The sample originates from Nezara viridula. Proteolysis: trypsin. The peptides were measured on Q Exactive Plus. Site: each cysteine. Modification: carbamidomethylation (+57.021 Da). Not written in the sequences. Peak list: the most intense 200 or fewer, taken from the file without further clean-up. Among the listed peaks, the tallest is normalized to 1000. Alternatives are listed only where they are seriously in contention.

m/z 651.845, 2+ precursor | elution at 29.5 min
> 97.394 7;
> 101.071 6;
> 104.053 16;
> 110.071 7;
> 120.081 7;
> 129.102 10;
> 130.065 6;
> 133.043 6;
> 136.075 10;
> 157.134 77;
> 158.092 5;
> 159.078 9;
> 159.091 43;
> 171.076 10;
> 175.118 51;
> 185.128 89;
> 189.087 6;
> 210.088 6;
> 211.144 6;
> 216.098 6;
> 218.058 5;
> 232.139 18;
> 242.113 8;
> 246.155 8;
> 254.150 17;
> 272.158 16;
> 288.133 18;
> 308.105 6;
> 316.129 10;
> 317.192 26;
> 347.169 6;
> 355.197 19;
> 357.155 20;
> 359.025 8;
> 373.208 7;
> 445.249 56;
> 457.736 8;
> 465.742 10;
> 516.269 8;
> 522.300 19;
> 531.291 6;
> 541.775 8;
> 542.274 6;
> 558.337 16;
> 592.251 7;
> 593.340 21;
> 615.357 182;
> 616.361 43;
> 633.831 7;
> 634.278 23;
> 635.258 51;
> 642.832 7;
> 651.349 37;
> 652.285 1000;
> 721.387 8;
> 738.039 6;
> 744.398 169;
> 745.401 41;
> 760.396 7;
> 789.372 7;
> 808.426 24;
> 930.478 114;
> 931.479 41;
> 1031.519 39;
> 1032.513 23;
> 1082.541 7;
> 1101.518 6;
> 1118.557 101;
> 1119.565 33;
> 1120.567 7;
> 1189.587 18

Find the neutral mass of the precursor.
M = (m/z − 1.00728) × 2 = 1301.675 Da.

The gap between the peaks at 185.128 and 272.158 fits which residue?
The step is 87.030; serine (S) has residue mass 87.032 and matches it.

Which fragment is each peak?
y1 = 175.12 | y2 = 246.16 | y3 = 317.19 | y4 = 445.25 | y5 = 558.34 | y6 = 615.36 | y7 = 744.40 | y8 = 930.48 | y8^2 = 465.74 | y9 = 1031.52 | y9^2 = 516.27 | y10 = 1118.56 | y11 = 1189.59 | b2 = 185.13 | b3 = 272.16 | b4 = 373.21 | y1-NH3 = 158.09 | b3-H2O = 254.15 | b4-H2O = 355.20 | a2 = 157.13 | prec-H2O^2 = 642.83 | int ST-H2O = 171.08 | int ST = 189.09 | int TW = 288.13 | int WE = 316.13 | imm Q = 101.07 | imm W = 159.09 | y6 M+1 = 616.36 | y7 M+1 = 745.40 | y8 M+1 = 931.48 | y10 M+1 = 1119.57 | y10 M+2 = 1120.57

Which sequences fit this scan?
LASTWEGIQAAR, 0.99

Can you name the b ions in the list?
b2, b3 and b4.

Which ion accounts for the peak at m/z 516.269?
m/z 516.269: y9^2, the last 9 residues (TWEGIQAAR), charge 2+.